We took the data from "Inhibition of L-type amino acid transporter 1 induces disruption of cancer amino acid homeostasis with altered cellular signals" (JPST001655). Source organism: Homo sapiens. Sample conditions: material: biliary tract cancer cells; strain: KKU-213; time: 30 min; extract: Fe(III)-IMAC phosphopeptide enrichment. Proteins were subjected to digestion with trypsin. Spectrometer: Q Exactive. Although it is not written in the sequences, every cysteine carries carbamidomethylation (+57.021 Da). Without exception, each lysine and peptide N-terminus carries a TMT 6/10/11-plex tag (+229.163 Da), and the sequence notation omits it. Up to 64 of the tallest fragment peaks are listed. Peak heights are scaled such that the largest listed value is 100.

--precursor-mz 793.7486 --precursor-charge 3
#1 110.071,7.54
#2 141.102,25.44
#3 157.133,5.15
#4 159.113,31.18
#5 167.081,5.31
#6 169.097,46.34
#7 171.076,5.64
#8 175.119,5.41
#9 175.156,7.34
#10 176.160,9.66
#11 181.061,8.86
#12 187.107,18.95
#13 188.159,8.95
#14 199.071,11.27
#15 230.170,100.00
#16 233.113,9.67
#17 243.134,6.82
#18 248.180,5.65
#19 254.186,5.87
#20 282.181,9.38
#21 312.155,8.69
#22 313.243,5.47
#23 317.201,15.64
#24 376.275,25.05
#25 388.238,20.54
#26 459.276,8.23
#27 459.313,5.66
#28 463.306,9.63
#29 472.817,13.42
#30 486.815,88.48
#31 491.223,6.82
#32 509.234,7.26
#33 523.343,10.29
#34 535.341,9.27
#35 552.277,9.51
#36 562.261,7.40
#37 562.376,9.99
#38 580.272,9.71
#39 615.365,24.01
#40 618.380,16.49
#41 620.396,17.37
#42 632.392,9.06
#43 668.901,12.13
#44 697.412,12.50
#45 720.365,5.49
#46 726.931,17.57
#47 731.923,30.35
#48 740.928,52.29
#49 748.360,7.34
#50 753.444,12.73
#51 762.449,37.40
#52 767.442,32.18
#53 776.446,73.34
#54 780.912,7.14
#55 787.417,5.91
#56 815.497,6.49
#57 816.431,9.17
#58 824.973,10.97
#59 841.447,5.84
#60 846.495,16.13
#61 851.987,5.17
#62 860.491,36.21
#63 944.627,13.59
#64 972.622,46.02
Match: SAVQKPPS[+79.9663]TGSAPAIESVD 90%; alternatively SAVQKPPST[+79.9663]GSAPAIESVD 5%
Same sequence; the site is what is uncertain.
Modified residues: phosphorylation on S8
Molecular formula: C94[13C]8H170N23[15N]2O37P
Backbone bonds with an ion: 6 of 18
Protein: Gamma-taxilin (TXLNG, Q9NUQ3)
Protein positions: 510-528
Order not fixed by the main ion series: V3-Q4, P7-S17, V18-D19
Explained peaks (best match): y2 = 233.113, b1 = 317.201, b2 = 388.238, b4 = 615.365, b5 = 972.622, b5 2+ = 486.815, b6 2+ = 535.341, b8-H3PO4 2+ = 618.380, b9-H3PO4 2+ = 668.901, b10-H3PO4 2+ = 697.412, b11-H3PO4 2+ = 740.928, b11-H2O 2+ = 780.912, b12-H3PO4 2+ = 776.446, b12-H2O 2+ = 816.431, b13-H3PO4 2+ = 824.973, b14-H3PO4 2+ = 860.491, a3 = 459.313, a5 = 944.627, internal AP-CO = 141.102, internal SV-CO = 159.113, internal AP = 169.097, internal SV = 187.107, internal IE = 243.134, internal PAI = 282.181, intact tag = 230.170